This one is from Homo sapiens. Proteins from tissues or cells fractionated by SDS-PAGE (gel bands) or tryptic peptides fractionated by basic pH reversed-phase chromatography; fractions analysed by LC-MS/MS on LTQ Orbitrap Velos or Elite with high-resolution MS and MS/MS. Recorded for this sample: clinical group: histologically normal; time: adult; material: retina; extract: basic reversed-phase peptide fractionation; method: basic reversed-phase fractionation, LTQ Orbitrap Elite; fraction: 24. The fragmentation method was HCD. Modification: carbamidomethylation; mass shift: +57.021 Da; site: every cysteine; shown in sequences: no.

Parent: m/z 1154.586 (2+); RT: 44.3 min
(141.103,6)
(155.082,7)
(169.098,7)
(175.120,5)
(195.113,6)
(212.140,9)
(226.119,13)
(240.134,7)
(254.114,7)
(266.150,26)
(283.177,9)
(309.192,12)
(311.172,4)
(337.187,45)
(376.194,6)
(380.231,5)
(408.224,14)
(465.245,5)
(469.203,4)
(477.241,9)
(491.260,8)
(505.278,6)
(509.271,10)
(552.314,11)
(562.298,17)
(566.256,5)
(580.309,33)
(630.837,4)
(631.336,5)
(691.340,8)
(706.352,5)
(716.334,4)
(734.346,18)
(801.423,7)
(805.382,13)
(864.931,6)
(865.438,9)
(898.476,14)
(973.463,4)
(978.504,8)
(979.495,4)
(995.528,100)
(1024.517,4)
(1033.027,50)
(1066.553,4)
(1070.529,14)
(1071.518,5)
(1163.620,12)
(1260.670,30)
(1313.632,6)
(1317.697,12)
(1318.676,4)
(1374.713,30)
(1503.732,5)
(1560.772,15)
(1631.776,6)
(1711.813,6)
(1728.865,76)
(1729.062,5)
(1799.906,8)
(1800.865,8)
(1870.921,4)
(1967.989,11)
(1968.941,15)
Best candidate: ATAPPAAPAGEGGPPAPPPNLTSNR, 99%
Modifications: none | Theoretical neutral mass: 2307.1608 Da | Share of listed intensity explained: 80% | Bonds covered: 17 of 24 | Protein match: Vesicle-associated membrane protein 2 (VAMP2, P63027) | Residues: 6-30 | Protein's organism: Homo sapiens | Precursor neutral mass: 2307.157 Da | Residues the ladder does not order: A1-A3, P8-A9, G10-E11, P19-L21, S23-N24
What each peak is: [(995.528, "y9"), (1728.865, "y18"), (1033.027, "y22^2+"), (337.187, "int(APPA)"), (580.309, "b7"), (1260.670, "y12"), (1374.713, "y14"), (266.150, "int(APP)"), (562.298, "b7-H2O"), (1560.772, "y16"), (898.476, "y8"), (408.224, "int(PAAPA)"), (226.119, "b3-H2O"), (1317.697, "y13"), (1163.620, "y11"), (552.314, "a7"), (1967.989, "y21"), (509.271, "b6"), (865.438, "y18^2+ 13C"), (477.241, "y4"), (1799.906, "y19"), (491.260, "b6-H2O"), (978.504, "y9-NH3"), (801.423, "y7"), (240.134, "int(PAA)"), (169.098, "int(AP)"), (155.082, "b2-H2O"), (141.103, "int(AP-CO)"), (376.194, "y3"), (505.278, "int(PPAAPA)"), (864.931, "y18^2+"), (195.113, "int(PP)"), (631.336, "y12^2+ 13C"), (465.245, "int(PAAPAG)"), (175.120, "y1"), (630.837, "y12^2+"), (1870.921, "y20"), (973.463, "b12-H2O"), (311.172, "int(AAPA)"), (1066.553, "y10"), (1024.517, "y22-NH3^2+"), (469.203, "int(PAGEGG)")]